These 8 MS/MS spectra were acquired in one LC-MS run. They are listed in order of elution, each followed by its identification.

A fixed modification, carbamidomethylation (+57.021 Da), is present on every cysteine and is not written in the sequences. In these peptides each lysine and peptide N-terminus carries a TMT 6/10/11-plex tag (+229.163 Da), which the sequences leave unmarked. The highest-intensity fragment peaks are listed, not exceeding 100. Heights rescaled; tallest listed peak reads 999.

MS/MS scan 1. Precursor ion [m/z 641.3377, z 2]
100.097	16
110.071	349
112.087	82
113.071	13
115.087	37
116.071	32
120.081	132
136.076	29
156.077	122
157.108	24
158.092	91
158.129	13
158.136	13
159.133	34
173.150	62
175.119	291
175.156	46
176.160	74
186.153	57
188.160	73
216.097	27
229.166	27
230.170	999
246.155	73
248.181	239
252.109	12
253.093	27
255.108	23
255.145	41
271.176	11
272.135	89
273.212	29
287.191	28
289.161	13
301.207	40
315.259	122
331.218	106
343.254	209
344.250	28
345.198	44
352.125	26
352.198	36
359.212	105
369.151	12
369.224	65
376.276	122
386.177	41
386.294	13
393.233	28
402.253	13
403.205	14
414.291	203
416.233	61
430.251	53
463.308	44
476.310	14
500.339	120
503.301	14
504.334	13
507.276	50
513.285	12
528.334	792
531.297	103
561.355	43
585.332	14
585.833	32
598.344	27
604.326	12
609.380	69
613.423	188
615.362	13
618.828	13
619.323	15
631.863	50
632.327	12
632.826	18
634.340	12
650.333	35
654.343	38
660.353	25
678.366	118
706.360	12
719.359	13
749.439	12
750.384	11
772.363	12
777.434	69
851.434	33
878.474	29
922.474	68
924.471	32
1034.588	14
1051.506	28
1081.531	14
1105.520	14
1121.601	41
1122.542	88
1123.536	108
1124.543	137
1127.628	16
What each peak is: R-NH3 immonium (112.087); F immonium (120.081); y1-H2O (157.108); y1-NH3 (158.092); y1 (175.119); cleaved tag (230.170); y2-NH3 (272.135); y2 (289.161); a1 (331.218); b1 (359.212); y3-NH3 (386.177); a2 (402.253); y3 (403.205); b2 (430.251); a3 (503.301); b3-H2O (513.285); b3 (531.297); p-NH3^2 (632.327); p-NH3^2 iso1 (632.826); b4-H2O (660.353); b4 (678.366); a5 (749.439); y6 (750.384); b5 (777.434); y7 (851.434); b6 (878.474); y8 (922.474)
Candidate sequences:
1. EATFVTNNR picked at isotope +1	90%

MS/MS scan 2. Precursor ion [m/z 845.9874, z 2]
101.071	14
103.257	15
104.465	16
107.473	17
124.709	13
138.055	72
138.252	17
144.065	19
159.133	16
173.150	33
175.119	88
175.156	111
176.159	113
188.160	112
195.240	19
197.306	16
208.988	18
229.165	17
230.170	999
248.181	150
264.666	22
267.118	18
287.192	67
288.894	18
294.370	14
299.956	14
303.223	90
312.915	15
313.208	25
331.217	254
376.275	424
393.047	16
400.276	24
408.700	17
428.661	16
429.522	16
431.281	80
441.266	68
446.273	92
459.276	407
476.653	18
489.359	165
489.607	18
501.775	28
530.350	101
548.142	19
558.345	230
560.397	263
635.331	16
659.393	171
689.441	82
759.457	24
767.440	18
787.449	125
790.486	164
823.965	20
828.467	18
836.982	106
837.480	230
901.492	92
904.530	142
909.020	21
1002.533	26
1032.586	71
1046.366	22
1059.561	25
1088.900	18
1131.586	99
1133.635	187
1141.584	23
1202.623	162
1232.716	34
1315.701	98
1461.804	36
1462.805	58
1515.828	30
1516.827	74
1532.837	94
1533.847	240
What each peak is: Q immonium (101.071); cleaved tag (230.170); a1 (303.223); b1 (331.217); y1 (376.275); a2 (431.281); b2-H2O (441.266); b2 (459.276); y2 (489.359); a3 (530.350); b3 (558.345); y3 (560.397); b4 (659.393); y4 (689.441); a5 (759.457); b5 (787.449); y5 (790.486); p-H2O^2 (836.982); p-NH3^2 (837.480); b6 (901.492); y6 (904.530); b7 (1002.533); y7 (1032.586); b8 (1131.586); y8 (1133.635); b9 (1202.623); b10 (1315.701)
Candidate sequences:
1. TQVTQNTEALK	99%

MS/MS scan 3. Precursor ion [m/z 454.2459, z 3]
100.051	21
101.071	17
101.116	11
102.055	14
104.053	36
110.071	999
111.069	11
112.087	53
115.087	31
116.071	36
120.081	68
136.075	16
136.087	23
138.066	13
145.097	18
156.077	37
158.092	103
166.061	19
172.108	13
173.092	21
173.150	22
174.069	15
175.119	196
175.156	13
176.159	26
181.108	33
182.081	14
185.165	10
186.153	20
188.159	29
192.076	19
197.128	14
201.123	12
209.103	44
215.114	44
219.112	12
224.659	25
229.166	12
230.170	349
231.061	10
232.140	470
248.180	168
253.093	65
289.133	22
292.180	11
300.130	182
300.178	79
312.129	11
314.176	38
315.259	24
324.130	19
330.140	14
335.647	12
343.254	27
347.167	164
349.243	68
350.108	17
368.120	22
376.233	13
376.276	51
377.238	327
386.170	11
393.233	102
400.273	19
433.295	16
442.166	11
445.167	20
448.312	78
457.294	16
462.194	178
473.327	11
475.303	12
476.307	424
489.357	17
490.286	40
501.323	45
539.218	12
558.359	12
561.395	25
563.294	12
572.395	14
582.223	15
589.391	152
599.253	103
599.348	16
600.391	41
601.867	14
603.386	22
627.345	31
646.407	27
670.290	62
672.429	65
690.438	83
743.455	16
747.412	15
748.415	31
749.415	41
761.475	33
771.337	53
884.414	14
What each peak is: H immonium (110.071); R-NH3 immonium (112.087); F immonium (120.081); int(TA-CO) (145.097); y1-NH3 (158.092); int(TA) (173.092); y1 (175.119); int(AH-CO) (181.108); int(AH) (209.103); y2-NH3 (215.114); cleaved tag (230.170); int(DD) (231.061); y2 (232.140); int(HD) (253.093); y5^2 (300.130); int(AHD) (324.130); y3-NH3 (330.140); y6^2 (335.647); y3 (347.167); a1 (349.243); int(HDD) (368.120); b1 (377.238); y7^2 (386.170); y4-NH3 (445.167); a2 (448.312); y4 (462.194); b2 (476.307); a3 (561.395); y5-NH3 (582.223); b3 (589.391); y5 (599.253); y6 (670.290); b4-H2O (672.429); b4 (690.438); b5 (761.475); y7 (771.337); y8 (884.414)
Candidate sequences:
1. FVITAHDDGR picked at isotope +1	99%

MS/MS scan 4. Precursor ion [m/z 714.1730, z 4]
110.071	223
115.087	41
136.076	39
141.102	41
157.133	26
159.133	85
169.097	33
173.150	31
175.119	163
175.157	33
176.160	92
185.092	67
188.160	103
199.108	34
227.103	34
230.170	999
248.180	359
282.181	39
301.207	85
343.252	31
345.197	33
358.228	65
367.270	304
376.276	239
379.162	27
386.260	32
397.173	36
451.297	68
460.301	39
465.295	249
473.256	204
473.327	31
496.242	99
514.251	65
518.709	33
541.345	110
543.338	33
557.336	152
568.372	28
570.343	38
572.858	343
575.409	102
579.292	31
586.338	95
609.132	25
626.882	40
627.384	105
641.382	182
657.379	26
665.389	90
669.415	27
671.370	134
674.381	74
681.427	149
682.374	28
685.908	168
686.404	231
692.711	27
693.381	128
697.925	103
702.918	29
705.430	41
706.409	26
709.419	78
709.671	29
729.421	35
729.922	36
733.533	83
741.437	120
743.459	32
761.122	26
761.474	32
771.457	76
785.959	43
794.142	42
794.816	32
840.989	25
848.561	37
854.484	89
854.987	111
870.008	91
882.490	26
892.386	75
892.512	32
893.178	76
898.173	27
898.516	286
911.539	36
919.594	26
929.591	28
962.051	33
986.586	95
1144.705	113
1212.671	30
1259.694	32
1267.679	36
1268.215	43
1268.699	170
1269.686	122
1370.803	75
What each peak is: cleaved tag (230.170); int(PAL) (282.181); b2 (358.228); y2^2 (367.270); y1 (376.276); y4-H2O^2 (451.297); y4^2 (460.301); b5^2 (465.295); b3 (473.256); b7^2 (557.336); y6^2 (572.858); b9^2 (641.382); int(DVKP) (669.415); y8^2 (685.908); y8^2 iso1 (686.404); b10^2 (697.925); p-NH3^4 (709.419); p-NH3^4 iso1 (709.671); y9^2 (729.421); y9^2 iso1 (729.922); y2 (733.533); b11^2 (741.437); y10^2 (785.959); y3 (848.561); b13^2 (854.484); b13^2 iso1 (854.987); y12^2 (870.008); y4 (919.594); y14^2 (962.051); y6 (1144.705); y8 (1370.803)
Candidate sequences:
1. GADVKPSPALSPEPQADKK picked at isotope +2	99%

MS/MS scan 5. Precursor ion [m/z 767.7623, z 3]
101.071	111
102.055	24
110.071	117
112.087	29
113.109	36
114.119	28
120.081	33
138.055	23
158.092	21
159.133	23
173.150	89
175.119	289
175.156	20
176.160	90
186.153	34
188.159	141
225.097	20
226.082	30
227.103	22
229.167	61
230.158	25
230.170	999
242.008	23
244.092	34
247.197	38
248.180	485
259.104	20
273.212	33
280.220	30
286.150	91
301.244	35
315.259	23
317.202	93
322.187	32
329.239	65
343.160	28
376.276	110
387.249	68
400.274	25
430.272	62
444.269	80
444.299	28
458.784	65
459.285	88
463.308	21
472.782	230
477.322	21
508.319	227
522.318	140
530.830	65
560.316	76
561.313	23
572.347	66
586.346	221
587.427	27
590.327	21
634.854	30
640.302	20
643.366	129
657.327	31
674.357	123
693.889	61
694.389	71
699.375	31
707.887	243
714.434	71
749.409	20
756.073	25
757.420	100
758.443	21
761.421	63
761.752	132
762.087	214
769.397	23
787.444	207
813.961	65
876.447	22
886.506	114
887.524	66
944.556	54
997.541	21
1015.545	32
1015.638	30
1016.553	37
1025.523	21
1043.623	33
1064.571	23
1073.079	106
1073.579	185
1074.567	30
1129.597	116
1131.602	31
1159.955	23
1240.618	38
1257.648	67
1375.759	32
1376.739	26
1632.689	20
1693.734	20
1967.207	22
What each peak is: Q immonium (101.071); E immonium (102.055); R-NH3 immonium (112.087); y1-NH3 (158.092); y1 (175.119); cleaved tag (230.170); int(NSG) (259.104); y2-NH3 (286.150); int(NEV) (343.160); b3^2 (387.249); b4^2 (444.269); b5^2 (472.782); b6^2 (522.318); y5 (560.316); b7^2 (586.346); b1 (587.427); b8-NH3^2 (634.854); b8^2 (643.366); y6-NH3 (657.327); y6 (674.357); b9-NH3^2 (699.375); b9^2 (707.887); b10^2 (757.420); p-H2O^3 (761.421); p-NH3^3 (761.752); p-NH3^3 iso1 (762.087); y7 (787.444); b11^2 (813.961); y8 (886.506); b4 (887.524); b5 (944.556); y9-H2O (997.541); y9 (1015.545); y9 iso1 (1016.553); b6 (1043.623); y10 (1129.597); y11-NH3 (1240.618); y11 (1257.648)
Candidate sequences:
1. KGENGVQNEVLNSGIQR picked at isotope +1	99%

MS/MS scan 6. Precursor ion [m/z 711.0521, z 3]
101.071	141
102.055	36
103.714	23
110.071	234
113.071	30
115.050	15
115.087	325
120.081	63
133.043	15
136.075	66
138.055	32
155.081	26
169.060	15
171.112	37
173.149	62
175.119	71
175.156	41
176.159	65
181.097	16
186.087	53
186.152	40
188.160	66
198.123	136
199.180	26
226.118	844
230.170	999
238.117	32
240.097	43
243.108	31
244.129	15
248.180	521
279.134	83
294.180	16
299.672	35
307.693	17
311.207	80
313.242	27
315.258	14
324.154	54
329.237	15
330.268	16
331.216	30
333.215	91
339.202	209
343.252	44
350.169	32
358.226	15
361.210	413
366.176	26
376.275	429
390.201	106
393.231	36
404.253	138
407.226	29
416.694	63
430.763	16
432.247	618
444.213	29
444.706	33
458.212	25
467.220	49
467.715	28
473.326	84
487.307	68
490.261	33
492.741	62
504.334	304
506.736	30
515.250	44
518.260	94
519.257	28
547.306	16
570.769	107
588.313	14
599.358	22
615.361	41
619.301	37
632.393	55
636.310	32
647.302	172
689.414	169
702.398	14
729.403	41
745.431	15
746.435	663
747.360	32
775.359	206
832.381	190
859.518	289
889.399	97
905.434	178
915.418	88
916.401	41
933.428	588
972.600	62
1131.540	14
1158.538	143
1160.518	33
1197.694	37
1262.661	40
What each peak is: Q immonium (101.071); E immonium (102.055); C(cam) immonium (133.043); cleaved tag (230.170); int(GGQ) (243.108); int(PQI) (339.202); y1 (376.275); b1 (390.201); y2-NH3 (487.307); a2 (490.261); y2 (504.334); b2 (518.260); y9^2 (599.358); y3-NH3 (615.361); a3 (619.301); y3 (632.393); b3 (647.302); y4 (689.414); y5-NH3 (729.403); y5 (746.435); a4 (747.360); b4 (775.359); b5 (832.381); y6 (859.518); a6 (905.434); b6-H2O (915.418); b6-NH3 (916.401); b6 (933.428); y7 (972.600); b8 (1158.538)
Candidate sequences:
1. CQEQGTPQILGGQQK picked at isotope +1	99%

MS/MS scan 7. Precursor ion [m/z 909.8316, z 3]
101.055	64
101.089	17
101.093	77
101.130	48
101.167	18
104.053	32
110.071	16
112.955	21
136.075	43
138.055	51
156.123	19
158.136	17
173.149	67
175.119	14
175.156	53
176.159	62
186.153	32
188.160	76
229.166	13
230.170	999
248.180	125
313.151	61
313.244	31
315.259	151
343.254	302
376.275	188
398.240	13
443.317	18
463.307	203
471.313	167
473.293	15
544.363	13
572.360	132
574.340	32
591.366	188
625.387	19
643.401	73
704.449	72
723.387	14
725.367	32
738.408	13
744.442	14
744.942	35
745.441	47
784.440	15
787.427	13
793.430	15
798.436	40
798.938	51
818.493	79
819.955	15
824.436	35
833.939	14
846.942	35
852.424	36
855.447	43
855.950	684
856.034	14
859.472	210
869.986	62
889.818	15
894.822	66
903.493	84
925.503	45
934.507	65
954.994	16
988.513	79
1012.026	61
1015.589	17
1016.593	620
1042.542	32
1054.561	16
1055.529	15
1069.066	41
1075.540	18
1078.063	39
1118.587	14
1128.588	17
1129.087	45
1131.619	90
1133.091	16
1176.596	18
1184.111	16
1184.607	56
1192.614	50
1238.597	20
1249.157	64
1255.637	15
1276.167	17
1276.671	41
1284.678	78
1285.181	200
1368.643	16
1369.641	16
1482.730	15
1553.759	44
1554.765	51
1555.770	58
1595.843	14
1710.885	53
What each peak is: Y immonium (136.075); cleaved tag (230.170); int(PTN) (313.151); a1 (315.259); b1 (343.254); y1 (376.275); a2 (443.317); y2 (463.307); b2 (471.313); int(KD) (473.293); a3 (544.363); b3 (572.360); y3-NH3 (574.340); y3 (591.366); b4-H2O (625.387); b4 (643.401); y4 (704.449); int(SYKD) (723.387); b5 (744.442); y9^2 (744.942); y9^2 iso1 (745.441); b10^2 (798.436); b10^2 iso1 (798.938); y5 (818.493); b11-H2O^2 (846.942); b11^2 (855.950); b6 (859.472); y11^2 (869.986); p-H2O^3 (903.493); y12-H2O^2 (925.503); y12^2 (934.507); b13^2 (954.994); b7 (988.513); b14^2 (1012.026); y7 (1016.593); y14^2 (1042.542); y15-H2O^2 (1069.066); b8 (1075.540); y15^2 (1078.063); y16^2 (1128.588); y16^2 iso1 (1129.087); y8 (1131.619); y17-NH3^2 (1184.111); y17-NH3^2 iso1 (1184.607); y17^2 (1192.614); b9 (1238.597); b11 (1710.885)
Candidate sequences:
1. LQTATDESYKDPTNIQSK picked at isotope +1	99%

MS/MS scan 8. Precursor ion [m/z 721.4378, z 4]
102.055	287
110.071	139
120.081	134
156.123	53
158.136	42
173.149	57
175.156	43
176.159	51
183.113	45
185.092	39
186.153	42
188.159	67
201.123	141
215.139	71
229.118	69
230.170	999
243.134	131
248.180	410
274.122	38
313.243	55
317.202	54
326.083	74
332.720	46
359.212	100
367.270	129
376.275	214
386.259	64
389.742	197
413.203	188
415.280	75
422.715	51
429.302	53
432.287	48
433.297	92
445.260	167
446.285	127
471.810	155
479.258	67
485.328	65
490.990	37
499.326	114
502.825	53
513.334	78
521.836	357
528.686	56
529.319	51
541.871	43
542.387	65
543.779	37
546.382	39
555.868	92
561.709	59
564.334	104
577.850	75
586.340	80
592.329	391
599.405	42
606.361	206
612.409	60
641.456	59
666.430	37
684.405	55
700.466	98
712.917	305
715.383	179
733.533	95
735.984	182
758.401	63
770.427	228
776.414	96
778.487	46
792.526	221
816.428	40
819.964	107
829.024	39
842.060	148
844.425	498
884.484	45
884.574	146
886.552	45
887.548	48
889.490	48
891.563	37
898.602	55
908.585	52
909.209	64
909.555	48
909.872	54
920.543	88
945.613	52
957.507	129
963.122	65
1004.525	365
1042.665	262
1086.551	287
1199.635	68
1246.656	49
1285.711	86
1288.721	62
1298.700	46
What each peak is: E immonium (102.055); cleaved tag (230.170); b1 (359.212); y2^2 (367.270); y1 (376.275); y7^3 (490.990); y5^2 (521.836); y8^3 (528.686); b3 (529.319); int(LAK) (542.387); y9^3 (561.709); b4 (586.340); y10^3 (599.405); int(VLAK) (641.456); y6^2 (700.466); b5 (715.383); y2 (733.533); y7^2 (735.984); y8^2 (792.526); a6 (816.428); y9^2 (842.060); b6 (844.425); y10^2 (898.602); b13^2 (920.543); y4 (945.613); b7 (957.507); y11^2 (963.122); y5 (1042.665); b8 (1086.551); b9 (1199.635); b10 (1298.700)
Candidate sequences:
1. ELGGEEIEIVLAKPPDKK picked at isotope +1	99%

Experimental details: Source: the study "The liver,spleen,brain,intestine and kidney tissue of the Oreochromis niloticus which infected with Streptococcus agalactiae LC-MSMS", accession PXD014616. This sample is of Oreochromis niloticus niloticus origin. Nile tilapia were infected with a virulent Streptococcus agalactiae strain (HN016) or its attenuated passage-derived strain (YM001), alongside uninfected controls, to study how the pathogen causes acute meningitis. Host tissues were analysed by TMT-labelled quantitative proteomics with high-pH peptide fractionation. Recorded for this sample: fraction: 10. Digestion enzyme: trypsin. The instrument in this experiment was Q Exactive; ions were fragmented by HCD.